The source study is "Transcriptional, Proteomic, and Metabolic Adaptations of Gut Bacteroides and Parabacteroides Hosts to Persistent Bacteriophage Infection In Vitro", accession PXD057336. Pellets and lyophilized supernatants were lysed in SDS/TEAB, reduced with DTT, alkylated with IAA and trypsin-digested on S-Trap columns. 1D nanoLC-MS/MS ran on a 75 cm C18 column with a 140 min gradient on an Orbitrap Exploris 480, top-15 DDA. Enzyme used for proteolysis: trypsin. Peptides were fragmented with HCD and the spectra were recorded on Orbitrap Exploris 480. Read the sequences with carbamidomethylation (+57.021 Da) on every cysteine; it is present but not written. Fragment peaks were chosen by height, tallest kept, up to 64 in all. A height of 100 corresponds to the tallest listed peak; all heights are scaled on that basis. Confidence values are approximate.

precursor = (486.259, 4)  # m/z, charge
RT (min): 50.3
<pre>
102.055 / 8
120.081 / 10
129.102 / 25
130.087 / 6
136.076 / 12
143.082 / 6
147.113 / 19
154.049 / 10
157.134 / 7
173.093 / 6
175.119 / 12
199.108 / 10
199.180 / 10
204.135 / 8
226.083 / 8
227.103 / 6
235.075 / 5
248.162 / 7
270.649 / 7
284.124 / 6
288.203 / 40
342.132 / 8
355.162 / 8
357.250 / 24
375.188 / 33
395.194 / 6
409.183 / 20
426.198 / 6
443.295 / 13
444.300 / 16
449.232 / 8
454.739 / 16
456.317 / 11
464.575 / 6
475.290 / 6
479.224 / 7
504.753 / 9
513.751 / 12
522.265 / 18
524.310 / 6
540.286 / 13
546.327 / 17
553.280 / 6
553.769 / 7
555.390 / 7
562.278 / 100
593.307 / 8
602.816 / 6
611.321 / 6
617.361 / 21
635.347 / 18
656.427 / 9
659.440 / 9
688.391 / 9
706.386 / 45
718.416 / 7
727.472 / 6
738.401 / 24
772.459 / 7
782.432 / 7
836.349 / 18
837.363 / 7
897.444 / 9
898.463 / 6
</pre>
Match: EAHAIIAIPEDNKHDLR [0.99]
Mods: none
Chemical formula: C84H136N26O27
Bond coverage: 11 of 16
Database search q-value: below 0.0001
Neutral mass: 1941.007 Da
Order not fixed by the main ion series: E1-A4, N12-K13, H14-D15
Fragment annotation: y9 2+ at 562.28, b7 at 706.39, y2 at 288.20, y9 3+ at 375.19, b4 at 409.18, b6 at 635.35, b5 at 522.27, y4 at 540.29, y1 at 175.12, y8 2+ at 513.75, PE-CO internal at 199.11, y8-H2O 2+ at 504.75, y7 at 897.44, y7 2+ at 449.23, PED internal at 342.13, a1 at 102.06, y9-NH3 2+ at 553.77, y4 2+ at 270.65, y6 at 782.43, y9-H2O 2+ at 553.28, PE internal at 227.10, y16-NH3 2+ at 898.46, a2 at 173.09